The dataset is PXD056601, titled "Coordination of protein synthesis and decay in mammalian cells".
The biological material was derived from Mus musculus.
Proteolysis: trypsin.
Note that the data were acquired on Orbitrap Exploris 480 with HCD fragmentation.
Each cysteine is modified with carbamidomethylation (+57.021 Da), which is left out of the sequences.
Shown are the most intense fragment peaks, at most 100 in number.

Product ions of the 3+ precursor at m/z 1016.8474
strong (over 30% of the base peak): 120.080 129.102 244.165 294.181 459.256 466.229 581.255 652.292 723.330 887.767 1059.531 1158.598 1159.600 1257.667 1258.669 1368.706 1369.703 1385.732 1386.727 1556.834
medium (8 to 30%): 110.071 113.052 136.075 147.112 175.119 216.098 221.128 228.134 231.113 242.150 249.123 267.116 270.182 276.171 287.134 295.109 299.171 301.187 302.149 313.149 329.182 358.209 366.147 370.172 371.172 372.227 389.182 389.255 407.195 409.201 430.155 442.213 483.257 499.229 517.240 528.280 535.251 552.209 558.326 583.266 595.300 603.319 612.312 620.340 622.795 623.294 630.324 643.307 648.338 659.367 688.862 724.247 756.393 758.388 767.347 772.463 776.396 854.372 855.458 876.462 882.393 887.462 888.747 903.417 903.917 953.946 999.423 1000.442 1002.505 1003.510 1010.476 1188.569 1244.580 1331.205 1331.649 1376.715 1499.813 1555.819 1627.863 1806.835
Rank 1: FKLPPGEYVLVPSTFEPHKDGDFCIR (confidence 0.90)
PTMs: only the fixed ones
Chemical formula: C142H210N34O39S
Error: -0.4 ppm
Intensity explained: 11%
Bond coverage: 8 of 25
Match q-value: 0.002
Measured neutral mass: 3047.520 Da
Residues the ladder does not order: F1-K2, P4-V11, P12-E16, P17-H18, K19-D20, G21-D22, F23-I25
Explained peaks:
- 120.080: Imm-F
- 903.917: y15^2+i
- 136.075: Imm-Y
- 623.294: y10^2+i
- 276.171: b2
- 595.300: y4
- 1010.476: y8
- 622.795: y10^2
- 389.255: b3
- 903.417: y15^2
- 175.119: y1
- 767.347: y6
- 110.071: Imm-H
- 1244.580: y10
- 372.227: b3-NH3